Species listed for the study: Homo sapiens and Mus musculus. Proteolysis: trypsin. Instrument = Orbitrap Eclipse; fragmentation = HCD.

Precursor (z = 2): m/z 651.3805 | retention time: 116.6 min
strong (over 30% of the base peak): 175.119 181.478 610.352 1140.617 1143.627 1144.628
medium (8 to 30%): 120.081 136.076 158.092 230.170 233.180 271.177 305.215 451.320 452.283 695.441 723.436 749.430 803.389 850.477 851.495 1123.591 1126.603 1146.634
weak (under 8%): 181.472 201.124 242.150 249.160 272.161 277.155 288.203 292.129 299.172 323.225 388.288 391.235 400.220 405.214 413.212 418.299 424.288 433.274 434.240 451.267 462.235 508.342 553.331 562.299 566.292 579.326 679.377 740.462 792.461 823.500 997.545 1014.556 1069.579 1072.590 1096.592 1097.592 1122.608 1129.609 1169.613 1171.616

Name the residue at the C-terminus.
Arginine, written R.

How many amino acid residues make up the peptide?
Number of residues: 8.

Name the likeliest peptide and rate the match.
[TMTpro]-FTGLQYLR
Match confidence: confident

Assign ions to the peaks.
120.081 → immonium F
136.076 → immonium Y
158.092 → y1-NH3
175.119 → y1
271.177 → y2-NH3
272.161 → int(TGL)
288.203 → y2
299.172 → int(GLQ)
305.215 → intact tag
400.220 → int(TGLQ)
405.214 → int(LQY)
424.288 → a1
434.240 → y3-NH3
451.267 → y3
452.283 → b1
462.235 → int(GLQY)
553.331 → b2
562.299 → y4-NH3
579.326 → y4
610.352 → b3
695.441 → a4
723.436 → b4
749.430 → y6
823.500 → a5
850.477 → y7
851.495 → b5
1014.556 → b6

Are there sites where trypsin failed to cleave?
No missed sites.

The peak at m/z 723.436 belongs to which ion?
The ion at m/z 723.436 is b4, corresponding to the first 4 residues (FTGL), charge 1+.